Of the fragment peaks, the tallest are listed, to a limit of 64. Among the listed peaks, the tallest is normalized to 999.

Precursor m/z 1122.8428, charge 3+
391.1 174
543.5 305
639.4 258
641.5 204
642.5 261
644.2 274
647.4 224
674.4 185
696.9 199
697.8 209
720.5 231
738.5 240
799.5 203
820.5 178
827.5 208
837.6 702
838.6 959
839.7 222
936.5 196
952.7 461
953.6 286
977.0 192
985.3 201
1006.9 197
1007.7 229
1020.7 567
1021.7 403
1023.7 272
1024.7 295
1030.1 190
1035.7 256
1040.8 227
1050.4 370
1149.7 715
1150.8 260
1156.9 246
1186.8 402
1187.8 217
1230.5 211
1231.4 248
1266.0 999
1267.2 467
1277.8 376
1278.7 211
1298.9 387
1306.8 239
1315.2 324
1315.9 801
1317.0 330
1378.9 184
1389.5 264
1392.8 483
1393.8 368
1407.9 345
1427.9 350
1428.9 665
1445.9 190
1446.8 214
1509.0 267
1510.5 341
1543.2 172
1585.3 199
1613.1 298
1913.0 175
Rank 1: TVM(ox)ENFVAFVDKC(cam)C(cam)AADDKEGC(pam)FVLEGPK
Confidence: 0.35
Peak assignments:
* 543.5 = y5
* 639.4 = y11^2
* 642.5 = y6
* 720.5 = b6-H2O
* 738.5 = b6
* 820.5 = b7-NH3 or y21^3
* 837.6 = b7
* 1020.7 = y9
* 1021.7 = y9+i
* 1040.8 = y18-H2O^2
* 1149.7 = y10
* 1150.8 = y10+i
* 1156.9 = y20^2
* 1230.5 = y21^2
* 1266.0 = y22^2
* 1277.8 = y11
* 1278.7 = y11+i
* 1315.2 = y23^2
* 1392.8 = y12
* 1393.8 = y12+i
* 1445.9 = y25^2
* 1510.5 = y26^2

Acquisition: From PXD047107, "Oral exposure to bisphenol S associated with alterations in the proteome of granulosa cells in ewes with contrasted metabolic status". The analysed material came from Ovis aries. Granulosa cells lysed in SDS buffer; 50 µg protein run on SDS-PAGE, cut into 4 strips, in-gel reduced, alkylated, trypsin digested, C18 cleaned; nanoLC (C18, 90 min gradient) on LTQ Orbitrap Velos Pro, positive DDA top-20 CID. Sample details: strain: Ile-de-France; material: granulosa cells from preovulatory follicles; fraction: gel band 2. Protease: trypsin. The data come from LTQ Orbitrap Velos. MS2 resolution: low (0.5 m/z tolerance).